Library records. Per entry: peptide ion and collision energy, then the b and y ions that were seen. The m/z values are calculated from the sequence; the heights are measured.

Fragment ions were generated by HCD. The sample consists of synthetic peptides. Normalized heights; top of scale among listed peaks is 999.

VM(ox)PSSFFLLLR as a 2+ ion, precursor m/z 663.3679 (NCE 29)
-----
'175.119': 26 <y1>
'247.111': 166 <b2>
'288.203': 9 <y2>
'401.287': 10 <y3>
'514.371': 20 <y4>
'540.316': 141 <y9²⁺>
'613.834': 30 <y10²⁺>
'661.440': 29 <y5>
'808.508': 26 <y6>
'895.540': 68 <y7>
'982.572': 60 <y8>
'1079.625': 999 <y9>
-----

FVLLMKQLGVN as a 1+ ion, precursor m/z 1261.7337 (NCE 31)
-----
'247.144': 280 <b2>
'360.228': 999 <b3>
'473.312': 527 <b4>
'604.353': 201 <b5>
'658.388': 291 <y6>
'732.448': 75 <b6>
'789.429': 172 <y7>
'860.506': 771 <b7>
'902.513': 119 <y8>
'973.590': 377 <b8>
'1015.597': 88 <y9>
'1129.680': 190 <b10>
-----

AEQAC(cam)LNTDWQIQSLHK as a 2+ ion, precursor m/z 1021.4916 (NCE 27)
-----
'147.113': 89 <y1>
'201.087': 112 <b2>
'284.172': 481 <y2>
'329.146': 861 <b3>
'397.256': 187 <y3>
'400.183': 646 <b4>
'484.288': 880 <y4>
'560.213': 537 <b5>
'612.346': 875 <y5>
'673.297': 558 <b6>
'725.430': 641 <y6>
'787.340': 185 <b7>
'821.904': 529 <y13²⁺>
'853.489': 401 <y7>
'857.422': 507 <y14²⁺>
'888.388': 147 <b8>
'921.452': 890 <y15²⁺>
'948.439': 128 <b16²⁺>
'1003.415': 487 <b9>
'1039.568': 954 <y8>
'1154.595': 528 <y9>
'1255.643': 758 <y10>
'1317.553': 107 <b11>
'1369.686': 999 <y11>
'1482.770': 426 <y12>
'1642.801': 132 <y13>
-----

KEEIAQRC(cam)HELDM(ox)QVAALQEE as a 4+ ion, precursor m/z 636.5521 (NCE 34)
-----
'148.060': 999 <y1>
'258.145': 26 <b2>
'277.103': 148 <y2>
'405.162': 19 <y3>
'503.909': 66 <b12³⁺>
'508.253': 16 <b8²⁺>
'552.920': 217 <b13³⁺>
'576.783': 40 <b9²⁺>
'595.607': 570 <b14³⁺>
'628.629': 190 <b15³⁺>
'641.304': 66 <b10²⁺>
'652.309': 136 <b16³⁺>
'675.988': 35 <b17³⁺>
'697.846': 64 <b11²⁺>
'713.682': 20 <b18³⁺>
'755.359': 146 <b12²⁺>
'756.368': 73 <b19³⁺>
'764.851': 26 <y13²⁺>
'828.877': 224 <b13²⁺>
'892.906': 359 <b14²⁺>
'942.441': 109 <b15²⁺>
'977.959': 184 <b16²⁺>
'1013.478': 216 <b17²⁺>
'1070.020': 32 <b18²⁺>
-----

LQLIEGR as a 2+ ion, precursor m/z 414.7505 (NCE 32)
-----
'175.119': 78 <y1>
'232.140': 297 <y2>
'237.637': 21 <y4²⁺>
'242.150': 337 <b2>
'294.179': 2 <y5²⁺>
'355.234': 37 <b3>
'358.208': 1 <y6²⁺>
'361.183': 189 <y3>
'474.267': 342 <y4>
'587.351': 999 <y5>
'715.410': 121 <y6>
-----

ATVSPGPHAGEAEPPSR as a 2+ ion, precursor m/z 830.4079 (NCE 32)
-----
'173.092': 83 <b2>
'175.119': 46 <y1>
'359.193': 104 <b4>
'456.257': 739 <y4>
'525.752': 46 <y10²⁺>
'574.278': 154 <y11²⁺>
'585.299': 34 <y5>
'602.783': 116 <b13²⁺>
'602.789': 116 <y12²⁺>
'651.310': 999 <b14²⁺>
'651.315': 999 <y13²⁺>
'656.336': 91 <y6>
'694.831': 358 <y14²⁺>
'744.365': 59 <y15²⁺>
'747.378': 54 <b8>
'785.379': 25 <y7>
'794.889': 33 <y16²⁺>
'818.416': 70 <b9>
'842.400': 270 <y8>
'913.437': 197 <y9>
'1004.480': 28 <b11>
'1050.496': 48 <y10>
'1075.517': 18 <b12>
'1147.549': 93 <y11>
'1204.559': 251 <b13>
'1204.571': 251 <y12>
'1301.612': 294 <b14>
'1301.623': 294 <y13>
'1388.655': 50 <y14>
-----

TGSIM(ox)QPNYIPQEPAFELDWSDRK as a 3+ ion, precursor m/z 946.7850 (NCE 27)
-----
'147.113': 14 <y1>
'159.076': 28 <b2>
'246.108': 81 <b3>
'303.214': 131 <y2>
'346.180': 19 <y5²⁺>
'359.193': 40 <b4>
'418.241': 16 <y3>
'505.273': 51 <y4>
'506.228': 86 <b5>
'524.757': 11 <y8²⁺>
'598.291': 44 <y9²⁺>
'633.809': 21 <y10²⁺>
'634.286': 172 <b6>
'682.336': 401 <y11²⁺>
'691.352': 207 <y5>
'746.857': 50 <y12²⁺>
'806.379': 126 <y6>
'810.886': 25 <y13²⁺>
'845.382': 64 <b8>
'859.413': 999 <y14²⁺>
'915.955': 116 <y15²⁺>
'919.463': 119 <y7>
'997.486': 38 <y16²⁺>
'1008.445': 121 <b9>
'1048.506': 72 <y8>
'1054.508': 34 <y17²⁺>
'1103.034': 578 <y18²⁺>
'1121.530': 245 <b10>
'1167.063': 44 <y19²⁺>
'1195.574': 74 <y9>
'1240.581': 76 <y20²⁺>
'1266.611': 40 <y10>
'1340.639': 11 <y22²⁺>
'1346.621': 31 <b23²⁺>
'1346.641': 31 <b12>
'1363.664': 433 <y11>
'1475.683': 20 <b13>
'1492.707': 75 <y12>
'1620.765': 15 <y13>
'1717.818': 331 <y14>
-----